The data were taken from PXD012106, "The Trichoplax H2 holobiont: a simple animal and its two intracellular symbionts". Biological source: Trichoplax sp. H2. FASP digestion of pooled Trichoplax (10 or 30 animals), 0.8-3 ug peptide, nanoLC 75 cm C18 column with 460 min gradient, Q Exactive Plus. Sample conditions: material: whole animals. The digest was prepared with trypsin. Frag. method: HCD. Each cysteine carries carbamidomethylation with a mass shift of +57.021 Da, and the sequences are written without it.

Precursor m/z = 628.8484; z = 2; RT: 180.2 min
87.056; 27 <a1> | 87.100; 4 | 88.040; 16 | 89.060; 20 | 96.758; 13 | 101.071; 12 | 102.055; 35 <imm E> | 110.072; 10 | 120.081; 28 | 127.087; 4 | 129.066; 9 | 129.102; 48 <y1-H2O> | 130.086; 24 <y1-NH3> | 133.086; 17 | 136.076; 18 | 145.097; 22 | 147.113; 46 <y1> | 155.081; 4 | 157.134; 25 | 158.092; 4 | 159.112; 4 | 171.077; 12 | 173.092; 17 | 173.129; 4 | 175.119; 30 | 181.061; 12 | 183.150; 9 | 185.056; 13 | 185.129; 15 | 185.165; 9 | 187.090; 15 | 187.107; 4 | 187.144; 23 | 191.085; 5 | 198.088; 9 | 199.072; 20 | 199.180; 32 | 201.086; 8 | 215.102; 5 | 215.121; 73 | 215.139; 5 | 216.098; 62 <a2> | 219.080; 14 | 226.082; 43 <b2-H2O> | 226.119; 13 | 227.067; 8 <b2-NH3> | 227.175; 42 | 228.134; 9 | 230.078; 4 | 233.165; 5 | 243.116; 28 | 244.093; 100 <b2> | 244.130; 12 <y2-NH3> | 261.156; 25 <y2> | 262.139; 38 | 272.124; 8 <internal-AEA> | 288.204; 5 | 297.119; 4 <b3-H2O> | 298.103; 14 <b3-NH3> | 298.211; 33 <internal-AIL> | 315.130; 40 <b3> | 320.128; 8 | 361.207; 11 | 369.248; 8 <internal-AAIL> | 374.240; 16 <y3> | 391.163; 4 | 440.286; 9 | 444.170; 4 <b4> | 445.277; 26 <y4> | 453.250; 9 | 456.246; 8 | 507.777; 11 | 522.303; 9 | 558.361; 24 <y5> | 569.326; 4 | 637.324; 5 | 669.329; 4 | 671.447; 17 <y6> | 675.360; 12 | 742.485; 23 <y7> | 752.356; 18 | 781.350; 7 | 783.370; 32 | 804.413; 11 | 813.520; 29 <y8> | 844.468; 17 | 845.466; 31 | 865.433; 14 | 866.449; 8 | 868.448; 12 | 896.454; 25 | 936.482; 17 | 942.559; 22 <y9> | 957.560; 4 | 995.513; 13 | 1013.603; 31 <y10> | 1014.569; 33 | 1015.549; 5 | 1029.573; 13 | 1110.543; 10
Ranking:
  NEAEAAILALNK 99%
Molecular formula: C54H93N15O19
Calculated monoisotopic mass: 1255.6772 Da
Error: +4.0 ppm
Explained intensity: 41%
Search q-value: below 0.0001
Measured neutral mass: 1255.682 Da
Order not shown by the fragments: N1-E2
Probable co-eluting peptide: TAM[+15.9949]ALDDSLFR, 2+, precursor 628.31. Ions: 173.092 is b2; 175.119 is y1; 320.128 is b3; 391.163 is b4; 522.303 is y4; 752.356 is y6; 936.482 is y8